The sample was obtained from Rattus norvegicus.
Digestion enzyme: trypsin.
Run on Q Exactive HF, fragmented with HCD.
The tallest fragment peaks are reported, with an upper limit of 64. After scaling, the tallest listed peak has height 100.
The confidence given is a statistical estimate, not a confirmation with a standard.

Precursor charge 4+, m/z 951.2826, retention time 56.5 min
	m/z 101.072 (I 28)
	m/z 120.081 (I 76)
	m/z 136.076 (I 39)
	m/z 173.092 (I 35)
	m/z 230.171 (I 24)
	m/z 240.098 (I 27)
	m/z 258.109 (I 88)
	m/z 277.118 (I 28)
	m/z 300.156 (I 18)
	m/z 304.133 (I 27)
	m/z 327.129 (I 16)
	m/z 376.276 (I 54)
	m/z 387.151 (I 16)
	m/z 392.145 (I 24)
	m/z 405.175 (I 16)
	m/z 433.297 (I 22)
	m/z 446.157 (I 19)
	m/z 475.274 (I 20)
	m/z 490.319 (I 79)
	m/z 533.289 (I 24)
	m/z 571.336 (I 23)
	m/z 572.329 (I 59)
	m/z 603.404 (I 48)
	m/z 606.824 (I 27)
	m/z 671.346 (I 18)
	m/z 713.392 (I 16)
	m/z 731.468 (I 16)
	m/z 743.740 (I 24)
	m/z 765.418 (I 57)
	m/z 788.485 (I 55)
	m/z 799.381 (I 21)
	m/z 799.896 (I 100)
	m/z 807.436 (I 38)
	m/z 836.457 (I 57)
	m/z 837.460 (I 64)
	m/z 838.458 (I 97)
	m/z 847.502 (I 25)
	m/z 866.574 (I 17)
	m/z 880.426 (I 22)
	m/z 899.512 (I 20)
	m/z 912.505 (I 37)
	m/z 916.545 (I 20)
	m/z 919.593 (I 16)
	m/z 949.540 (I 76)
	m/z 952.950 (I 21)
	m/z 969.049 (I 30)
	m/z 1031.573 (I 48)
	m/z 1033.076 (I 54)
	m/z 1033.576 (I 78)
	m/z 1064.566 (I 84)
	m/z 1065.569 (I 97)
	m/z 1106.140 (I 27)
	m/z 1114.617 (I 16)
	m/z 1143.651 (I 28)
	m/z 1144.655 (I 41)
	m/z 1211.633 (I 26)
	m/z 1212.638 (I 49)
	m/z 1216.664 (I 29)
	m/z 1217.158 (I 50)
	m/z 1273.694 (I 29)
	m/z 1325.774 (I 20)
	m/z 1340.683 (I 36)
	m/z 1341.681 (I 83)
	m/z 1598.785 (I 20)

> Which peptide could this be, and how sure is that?
(+229.16)-RFQSVPAQPGQTSPLLQYFGILLDQGQLNK(+229.16) [confident]

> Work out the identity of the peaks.
490.319 y2, 1033.576 b17++ 13C, 120.081 Imm-F, 572.329 b8++, 788.485 y5, 376.276 y1, 1033.076 b17++, 1217.158 b20++ 13C, 1031.573 y7, 603.404 y3, 1144.655 y8, 136.076 Imm-Y, 807.436 b13++, 912.505 b15++, 969.049 b16++, 1216.664 b20++, 101.072 Imm-Q, 1143.651 b8, 847.502 b5, 230.171 tag ion, 916.545 y6, 899.512 y6-NH3, 1114.617 b18++, 731.468 y4, 713.392 b11++